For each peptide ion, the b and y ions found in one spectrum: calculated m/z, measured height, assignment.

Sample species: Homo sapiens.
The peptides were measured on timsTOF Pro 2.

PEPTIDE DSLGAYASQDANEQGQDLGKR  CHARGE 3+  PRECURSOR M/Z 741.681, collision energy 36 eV
(316.15, 31) [b3], (373.17, 72) [b4], (444.21, 48) [b5], (473.32, 28) [y4], (515.77, 24) [y9²⁺],
(572.79, 26) [y10²⁺], (588.35, 34) [y5], (607.27, 69) [b6], (608.31, 26) [y11²⁺], (665.82, 25) [y12²⁺],
(678.31, 23) [b7], (716.40, 38) [y6], (729.85, 26) [y13²⁺], (765.34, 20) [b8], (773.37, 82) [y14²⁺],
(773.43, 25) [y7], (808.88, 89) [y15²⁺], (890.42, 100) [y16²⁺], (901.48, 9) [y8], (925.93, 40) [y17²⁺],
(954.45, 77) [y18²⁺], (1010.99, 7) [y19²⁺], (1030.53, 27) [y9], (1144.57, 8) [y10], (1215.61, 16) [y11],
(1330.63, 13) [y12], (1545.73, 21) [y14]

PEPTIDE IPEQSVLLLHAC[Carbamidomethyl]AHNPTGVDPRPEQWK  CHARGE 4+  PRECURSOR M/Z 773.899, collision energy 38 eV
(333.19, 21) [y2], (468.25, 9) [b4], (470.75, 100) [y7²⁺], (565.83, 16) [b10²⁺], (601.35, 21) [b11²⁺],
(654.35, 17) [b6], (681.37, 16) [b12²⁺], (687.35, 13) [y5], (716.88, 14) [b13²⁺], (762.38, 5) [y13²⁺],
(767.43, 1) [b7], (785.41, 10) [b14²⁺], (830.91, 13) [y14²⁺], (842.44, 14) [b15²⁺], (843.45, 10) [y6],
(880.51, 11) [b8], (940.50, 6) [y7], (941.49, 21) [b17²⁺], (981.97, 9) [y17²⁺], (993.60, 9) [b9],
(1050.49, 15) [y18²⁺], (1077.04, 22) [b20²⁺], (1220.12, 4) [y21²⁺], (1441.72, 7) [y25²⁺]

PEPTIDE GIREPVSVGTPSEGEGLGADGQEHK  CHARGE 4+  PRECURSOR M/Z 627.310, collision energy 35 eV
(284.17, 49) [y2], (413.21, 62) [y3], (419.74, 72) [b8²⁺], (456.26, 38) [b4], (477.74, 33) [y9²⁺],
(498.78, 67) [b10²⁺], (570.77, 80) [y11²⁺], (598.29, 55) [y5], (599.28, 20) [y12²⁺], (652.38, 48) [b6],
(663.80, 76) [y13²⁺], (713.32, 38) [y6], (739.41, 100) [b7], (748.37, 27) [b15²⁺], (755.84, 59) [y15²⁺],
(784.36, 45) [y7], (834.88, 52) [y17²⁺], (838.48, 15) [b8], (841.38, 40) [y8], (895.50, 37) [b9],
(897.46, 28) [b19²⁺], (954.46, 36) [y9], (996.55, 95) [b10], (1011.49, 42) [y10]

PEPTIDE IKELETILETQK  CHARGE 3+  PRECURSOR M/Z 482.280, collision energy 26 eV
(307.18, 63) [b5²⁺], (371.23, 37) [b3], (376.22, 33) [y3], (484.31, 37) [b4], (505.26, 45) [y4],
(535.31, 38) [b9²⁺], (602.33, 3) [y10²⁺], (613.36, 15) [b5], (618.35, 100) [y5], (714.40, 35) [b6],
(731.43, 27) [y6], (827.49, 40) [b7], (832.48, 40) [y7]

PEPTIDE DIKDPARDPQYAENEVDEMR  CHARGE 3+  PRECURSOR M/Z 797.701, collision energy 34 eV
(472.24, 66) [b4], (640.33, 57) [b6], (649.30, 71) [y5], (750.36, 100) [b13²⁺], (796.43, 31) [b7],
(876.39, 68) [y14²⁺], (892.38, 65) [y7], (960.43, 83) [y16²⁺], (1017.94, 73) [y17²⁺], (1021.43, 80) [y8]

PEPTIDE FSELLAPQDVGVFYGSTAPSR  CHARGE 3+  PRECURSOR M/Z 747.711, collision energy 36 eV
(430.24, 77) [y4], (477.23, 98) [b4], (590.32, 100) [b5], (618.32, 99) [y6], (675.34, 44) [y7],
(985.47, 88) [y9], (1403.72, 86) [b13]

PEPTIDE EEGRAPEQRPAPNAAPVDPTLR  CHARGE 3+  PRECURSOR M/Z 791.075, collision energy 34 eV
(472.22, 50) [b4], (486.30, 100) [y4], (611.30, 50) [b11²⁺], (752.37, 32) [b14²⁺], (769.35, 35) [b7],
(787.89, 99) [b15²⁺], (797.45, 15) [y7], (801.94, 45) [y15²⁺], (868.49, 29) [y8], (914.99, 45) [y17²⁺],
(943.46, 72) [b18²⁺]